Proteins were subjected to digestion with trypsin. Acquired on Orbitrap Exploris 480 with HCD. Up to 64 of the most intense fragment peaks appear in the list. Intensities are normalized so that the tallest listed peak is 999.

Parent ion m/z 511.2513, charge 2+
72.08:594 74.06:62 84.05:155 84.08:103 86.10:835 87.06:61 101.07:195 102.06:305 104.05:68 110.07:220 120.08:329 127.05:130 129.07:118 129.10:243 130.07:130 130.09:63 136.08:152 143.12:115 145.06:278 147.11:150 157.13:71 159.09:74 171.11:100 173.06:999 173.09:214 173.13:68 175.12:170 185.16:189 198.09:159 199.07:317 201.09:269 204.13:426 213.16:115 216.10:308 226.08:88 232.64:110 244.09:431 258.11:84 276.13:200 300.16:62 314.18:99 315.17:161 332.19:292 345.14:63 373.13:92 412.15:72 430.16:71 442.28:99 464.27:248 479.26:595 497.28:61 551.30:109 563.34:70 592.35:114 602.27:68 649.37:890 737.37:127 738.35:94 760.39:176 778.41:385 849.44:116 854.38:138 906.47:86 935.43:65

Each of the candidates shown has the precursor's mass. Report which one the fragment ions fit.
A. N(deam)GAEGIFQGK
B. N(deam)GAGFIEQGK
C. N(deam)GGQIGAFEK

Selected: A, N(deam)GAEGIFQGK. Matched b and y ion counts: 13 for A, 8 for B and 4 for C.

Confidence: confident
Labelled peaks:
mz,ion
173.06,b(2)
649.37,y(6)
86.10,imm. L/I
479.26,y(4)
244.09,b(3)
204.13,y(2)
778.41,y(7)
120.08,imm. F
216.10,a(3)
102.06,imm. E
332.19,y(3)
145.06,a(2)
201.09,internal AE
129.10,y(1)-H2O
173.09,internal AE-CO
276.13,internal FQ
101.07,imm. Q
760.39,y(7)-H2O
315.17,y(3)-NH3
84.05,imm. E-H2O
147.11,y(1)
129.07,internal GA
849.44,y(8)
143.12,internal GI-CO
592.35,y(5)
84.08,imm. K-NH3
171.11,internal GI
314.18,y(3)-H2O
373.13,b(4)
226.08,b(3)-H2O
906.47,y(9)
258.11,internal GAE
412.15,b(5)-H2O
430.16,b(5)
345.14,a(4)
130.09,y(1)-NH3
300.16,internal EGI